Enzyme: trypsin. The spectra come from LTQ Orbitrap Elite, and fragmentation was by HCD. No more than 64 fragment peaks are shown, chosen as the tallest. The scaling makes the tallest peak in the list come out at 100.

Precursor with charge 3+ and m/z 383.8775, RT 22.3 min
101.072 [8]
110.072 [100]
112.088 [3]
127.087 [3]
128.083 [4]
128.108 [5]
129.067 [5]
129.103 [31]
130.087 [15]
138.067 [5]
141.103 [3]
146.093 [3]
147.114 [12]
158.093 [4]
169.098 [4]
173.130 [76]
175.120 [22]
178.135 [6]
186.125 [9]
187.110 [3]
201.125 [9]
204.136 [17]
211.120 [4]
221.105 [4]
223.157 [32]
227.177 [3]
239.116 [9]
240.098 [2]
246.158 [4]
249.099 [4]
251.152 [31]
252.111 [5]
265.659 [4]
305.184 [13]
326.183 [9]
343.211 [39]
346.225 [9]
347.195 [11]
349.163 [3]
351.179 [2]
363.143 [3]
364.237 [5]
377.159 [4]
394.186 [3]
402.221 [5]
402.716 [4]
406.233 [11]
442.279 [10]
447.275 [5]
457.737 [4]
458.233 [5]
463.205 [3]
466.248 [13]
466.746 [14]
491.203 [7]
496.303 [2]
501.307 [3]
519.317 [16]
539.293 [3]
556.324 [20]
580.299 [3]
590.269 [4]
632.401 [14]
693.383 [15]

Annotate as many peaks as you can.
y1 +R = 175.120 | y2 +A = 246.158 | y3 +P = 343.211 | y4 +V = 442.279 | y5 +N = 556.324 | y6 +H = 693.383 | y6²⁺ = 347.195 | b2 +SL = 201.125 | y1-NH3 = 158.093 | y3-NH3 = 326.183 | y5-NH3 = 539.293 | y8-NH3²⁺ = 466.746 | a2 = 173.130 | int. PA-CO = 141.103 | int. PA = 169.098 | int. HN = 252.111 | int. HNV = 351.179 | int. QQH = 394.186 | immonium Q = 101.072 | immonium H = 110.072 | immonium R-NH3 = 112.088

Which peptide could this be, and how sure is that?
SLQQHNVPAR, high